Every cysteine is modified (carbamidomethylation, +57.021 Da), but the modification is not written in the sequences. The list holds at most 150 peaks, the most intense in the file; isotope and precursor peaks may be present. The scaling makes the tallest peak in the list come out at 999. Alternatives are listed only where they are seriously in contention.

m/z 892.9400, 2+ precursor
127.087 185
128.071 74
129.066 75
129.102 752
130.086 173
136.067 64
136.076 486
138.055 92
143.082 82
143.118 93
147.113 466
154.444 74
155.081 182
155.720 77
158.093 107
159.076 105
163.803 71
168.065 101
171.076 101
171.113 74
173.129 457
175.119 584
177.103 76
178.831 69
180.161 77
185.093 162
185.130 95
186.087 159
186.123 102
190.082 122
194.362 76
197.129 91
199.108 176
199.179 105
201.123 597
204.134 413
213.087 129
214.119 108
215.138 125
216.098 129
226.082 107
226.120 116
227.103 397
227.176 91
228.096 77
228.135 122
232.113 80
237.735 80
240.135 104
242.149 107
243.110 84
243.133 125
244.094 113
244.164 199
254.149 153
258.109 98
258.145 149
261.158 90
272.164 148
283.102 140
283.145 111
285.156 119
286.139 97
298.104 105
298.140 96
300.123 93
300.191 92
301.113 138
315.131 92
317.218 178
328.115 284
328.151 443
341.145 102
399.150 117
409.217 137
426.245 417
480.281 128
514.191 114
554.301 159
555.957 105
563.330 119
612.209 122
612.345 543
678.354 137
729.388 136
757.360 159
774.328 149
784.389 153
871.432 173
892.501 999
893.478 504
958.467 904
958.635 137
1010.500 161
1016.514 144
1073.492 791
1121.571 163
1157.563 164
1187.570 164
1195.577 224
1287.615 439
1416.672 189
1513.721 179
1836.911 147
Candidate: SLAPETLDSSGDVSPGPR
Confidence: 0.99
Modified residues: none; Elemental formula: C74H121N21O30; Source protein: Rho guanine nucleotide exchange factor 40 (ARHGEF40, Q8TER5); Precursor neutral mass: 1783.865 Da; Stretches of unproven order: S1-L2, T6-L7, G11-D12, V13-S14, P15-G16
Annotated peaks: y1-NH3 158.093; a2 173.129; y1 175.119; b2 201.123; a3 244.164; b3-H2O 254.149; b3 272.164; APE internal 298.140; PET internal 328.151; y4-NH3 409.217; y4 426.245; y6 612.345; y15 2+ 757.360; y8 784.389; y9 871.432; y10 958.467; y11 1073.492; y13 1287.615; y14 1416.672; b16 1513.721

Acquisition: The sample was sourced from Homo sapiens. The study builds a deep protein sequence database for metastatic melanoma lymph node metastases in search of biomarkers. This dataset holds four patient metastases analysed with an offline strong cation exchange (SCX) step before LC-MS/MS, with each salt-step fraction injected in technical replicate. A sister dataset analysed ten metastases without fractionation. Cryosections lysed in urea/ammonium bicarbonate, reduced, alkylated, trypsin digested; SCX microspin fractionation with KCl step elution (0–500 mM), C18 desalting; nano-LC C18 50 cm 3 h gradient, Q Exactive top10 DDA HCD. Fragmented using HCD.